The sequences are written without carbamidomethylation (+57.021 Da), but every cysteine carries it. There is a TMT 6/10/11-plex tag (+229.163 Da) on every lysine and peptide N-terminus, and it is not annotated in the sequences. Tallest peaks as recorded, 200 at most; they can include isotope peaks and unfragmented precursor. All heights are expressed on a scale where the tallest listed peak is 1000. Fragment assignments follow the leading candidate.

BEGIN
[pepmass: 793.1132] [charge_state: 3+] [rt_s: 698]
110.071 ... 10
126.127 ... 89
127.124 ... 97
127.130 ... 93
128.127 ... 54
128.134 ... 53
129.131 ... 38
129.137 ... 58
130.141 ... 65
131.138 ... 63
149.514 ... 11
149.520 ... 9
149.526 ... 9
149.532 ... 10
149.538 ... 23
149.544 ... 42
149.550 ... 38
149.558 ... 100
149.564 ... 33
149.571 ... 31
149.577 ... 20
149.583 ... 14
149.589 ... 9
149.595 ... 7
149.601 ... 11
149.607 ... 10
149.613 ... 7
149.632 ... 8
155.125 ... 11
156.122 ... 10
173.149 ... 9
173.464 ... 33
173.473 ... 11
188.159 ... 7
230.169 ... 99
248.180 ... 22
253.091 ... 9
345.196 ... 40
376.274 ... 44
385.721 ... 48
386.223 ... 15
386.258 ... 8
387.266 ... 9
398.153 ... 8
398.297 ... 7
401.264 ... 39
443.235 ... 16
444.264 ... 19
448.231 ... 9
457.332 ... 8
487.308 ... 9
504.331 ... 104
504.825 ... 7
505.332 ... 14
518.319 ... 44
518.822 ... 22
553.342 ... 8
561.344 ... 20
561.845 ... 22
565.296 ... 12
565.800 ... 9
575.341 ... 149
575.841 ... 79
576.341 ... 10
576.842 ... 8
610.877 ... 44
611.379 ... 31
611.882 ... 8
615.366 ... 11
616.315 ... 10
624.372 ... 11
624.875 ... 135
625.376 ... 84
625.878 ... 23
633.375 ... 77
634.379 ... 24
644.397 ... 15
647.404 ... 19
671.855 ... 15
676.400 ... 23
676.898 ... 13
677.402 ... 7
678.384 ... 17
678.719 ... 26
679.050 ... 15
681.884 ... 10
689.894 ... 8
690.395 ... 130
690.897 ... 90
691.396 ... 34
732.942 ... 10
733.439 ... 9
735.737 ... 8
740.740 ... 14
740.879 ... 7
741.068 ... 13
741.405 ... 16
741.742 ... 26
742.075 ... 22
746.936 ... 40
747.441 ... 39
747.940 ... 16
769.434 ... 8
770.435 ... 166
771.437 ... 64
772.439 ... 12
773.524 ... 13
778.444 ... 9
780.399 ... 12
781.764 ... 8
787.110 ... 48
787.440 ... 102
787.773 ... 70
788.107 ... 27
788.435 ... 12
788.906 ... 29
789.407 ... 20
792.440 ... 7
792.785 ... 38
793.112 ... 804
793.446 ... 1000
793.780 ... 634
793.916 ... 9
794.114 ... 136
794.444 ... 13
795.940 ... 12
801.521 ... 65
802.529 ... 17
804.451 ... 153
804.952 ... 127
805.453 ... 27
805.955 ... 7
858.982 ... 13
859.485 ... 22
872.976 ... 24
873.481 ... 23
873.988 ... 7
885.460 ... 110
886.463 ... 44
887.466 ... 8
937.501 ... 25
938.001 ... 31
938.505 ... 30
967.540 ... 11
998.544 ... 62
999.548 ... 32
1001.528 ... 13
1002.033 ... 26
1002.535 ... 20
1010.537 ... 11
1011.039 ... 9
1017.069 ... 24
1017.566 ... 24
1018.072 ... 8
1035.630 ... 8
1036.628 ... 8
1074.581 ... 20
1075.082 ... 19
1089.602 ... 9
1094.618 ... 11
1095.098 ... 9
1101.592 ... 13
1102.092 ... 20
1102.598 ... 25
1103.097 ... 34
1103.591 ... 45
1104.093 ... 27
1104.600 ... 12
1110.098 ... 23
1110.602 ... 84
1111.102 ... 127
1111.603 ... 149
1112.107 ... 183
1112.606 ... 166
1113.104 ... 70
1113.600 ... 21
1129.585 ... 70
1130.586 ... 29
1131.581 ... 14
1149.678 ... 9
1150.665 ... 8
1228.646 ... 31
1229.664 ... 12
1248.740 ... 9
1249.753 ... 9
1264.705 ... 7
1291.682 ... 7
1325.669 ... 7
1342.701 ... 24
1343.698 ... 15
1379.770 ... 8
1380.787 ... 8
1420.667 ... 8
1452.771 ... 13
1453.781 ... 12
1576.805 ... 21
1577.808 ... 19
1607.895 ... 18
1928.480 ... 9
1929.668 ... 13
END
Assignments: 376.274: y1 +K, 504.331: y2 +Q, 633.375: y3 +E, 770.435: y4 +H, 385.721: y4++, 885.460: y5 +D, 443.235: y5++, 998.544: y6 +I, 1129.585: y7 +M, 565.296: y7++, 1228.646: y8 +V, 1342.701: y9 +N, 671.855: y9++, 1576.805: y11 +PH, 788.906: y11++, 967.540: y12++ +K, 1017.069: y13++ +V, 678.384: y13+++, 345.196: b1 +D, 444.264: b2 +V, 801.521: b3 +K, 401.264: b3++, 1035.630: b5 +PH, 518.319: b5++, 1149.678: b6 +N, 575.341: b6++, 1248.740: b7 +V, 624.875: b7++, 690.395: b8++ +M, 746.936: b9++ +I, 1607.895: b10 +D, 804.451: b10++, 872.976: b11++ +H, 937.501: b12++ +E, 1001.528: b13++ +Q, 487.308: y2-NH3, 615.366: y3-H2O, 1325.669: y9-NH3, 780.399: y11-NH3++, 681.884: b8-NH3++, 795.940: b10-NH3++, 773.524: a3, 787.110: prec-H2O+++, 787.440: prec-NH3+++, 793.112: prec+++, 253.091: internal DH, 448.231: internal PHNV, 457.332: internal VK, 110.071: imm(H), 230.169: tag ion, 126.127: reporter, 127.124: reporter, 127.130: reporter, 128.127: reporter, 128.134: reporter, 129.131: reporter, 129.137: reporter, 130.141: reporter, 131.138: reporter, 386.223: y4++ 13C, 505.332: y2 13C, 518.822: b5++ 13C, 565.800: y7++ 13C, 575.841: b6++ 13C, 576.341: b6++ 13C2, 576.842: b6++ 13C3, 625.376: b7++ 13C, 625.878: b7++ 13C2, 634.379: y3 13C, 678.719: y13+++ 13C, 679.050: y13+++ 13C2, 690.897: b8++ 13C, 691.396: b8++ 13C2, 747.441: b9++ 13C, 747.940: b9++ 13C2, 771.437: y4 13C, 772.439: y4 13C2, 787.773: prec-NH3+++ 13C, 788.107: prec-NH3+++ 13C2, 788.435: prec-NH3+++ 13C3, 789.407: y11++ 13C, 793.446: prec+++ 13C, 793.780: prec+++ 13C2, 794.114: prec+++ 13C3, 802.529: b3 13C, 804.952: b10++ 13C, 805.453: b10++ 13C2, 805.955: b10++ 13C3, 873.481: b11++ 13C, 873.988: b11++ 13C2, 886.463: y5 13C, 887.466: y5 13C2, 938.001: b12++ 13C, 938.505: b12++ 13C2, 999.548: y6 13C, 1002.033: b13++ 13C, 1002.535: b13++ 13C2, 1017.566: y13++ 13C, 1018.072: y13++ 13C2, 1036.628: b5 13C, 1130.586: y7 13C, 1131.581: y7 13C2, 1249.753: b7 13C, 1343.698: y9 13C, 1577.808: y11 13C
Possible peptides:
1. DVKPHNVMIDHEQK: 0.99
Chemical formula: C96[13C]12H176N25[15N]3O29S
Precursor error: -0.6 ppm
Intensity explained: 75%
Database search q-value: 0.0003
Protein match: Casein kinase II subunit alpha (CTHT_0060510, G0SF20)
Residues the ladder does not order: P4-H5

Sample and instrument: The sample was taken from Thermochaetoides thermophila. Sample conditions: strain: CGMCC 3.17990; material: mycelium; medium: CCM medium; time: 3 days growth; temperature: 30, 50 and 55 °C mixed in one TMT set; fraction: 17. Proteins were cut into peptides with trypsin. MS2 spectra: HCD, acquired on Q Exactive Plus.